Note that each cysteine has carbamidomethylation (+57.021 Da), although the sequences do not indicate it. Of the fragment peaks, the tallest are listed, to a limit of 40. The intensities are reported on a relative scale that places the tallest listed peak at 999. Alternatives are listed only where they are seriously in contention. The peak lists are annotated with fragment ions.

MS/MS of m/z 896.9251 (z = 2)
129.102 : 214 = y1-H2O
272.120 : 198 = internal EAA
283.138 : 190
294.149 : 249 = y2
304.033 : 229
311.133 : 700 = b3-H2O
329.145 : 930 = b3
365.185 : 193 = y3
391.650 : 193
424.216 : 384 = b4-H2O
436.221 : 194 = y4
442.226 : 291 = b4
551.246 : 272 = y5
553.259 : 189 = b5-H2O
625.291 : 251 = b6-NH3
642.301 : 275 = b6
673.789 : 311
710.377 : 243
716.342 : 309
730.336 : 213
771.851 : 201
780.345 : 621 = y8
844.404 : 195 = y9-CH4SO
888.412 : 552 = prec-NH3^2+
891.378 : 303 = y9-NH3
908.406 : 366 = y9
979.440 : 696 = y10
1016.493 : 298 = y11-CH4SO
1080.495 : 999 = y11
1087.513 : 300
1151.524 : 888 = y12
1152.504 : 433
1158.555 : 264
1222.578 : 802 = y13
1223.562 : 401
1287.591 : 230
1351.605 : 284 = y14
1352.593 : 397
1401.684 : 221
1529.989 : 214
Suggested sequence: EAQLEAATAQGTADAAM[+15.9949]K
Posterior probability: 0.99
Elemental formula: C72H121N21O30S
Bonds covered: 12 of 17
Measured neutral mass: 1791.836 Da
Order not fixed by the main ion series: E1-Q3, G11-A13, M17-K18

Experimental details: Metaproteomic study of gill tissue from the lucinid clam Loripes orbiculatus collected in intertidal seagrass meadows at two sites, characterising the sulfur-oxidizing symbiont and a novel intracellular Shewanella symbiont. Twenty specimens (10 per site) were analysed. Enzymatic digestion was performed using trypsin. Setup: Q Exactive HF, HCD.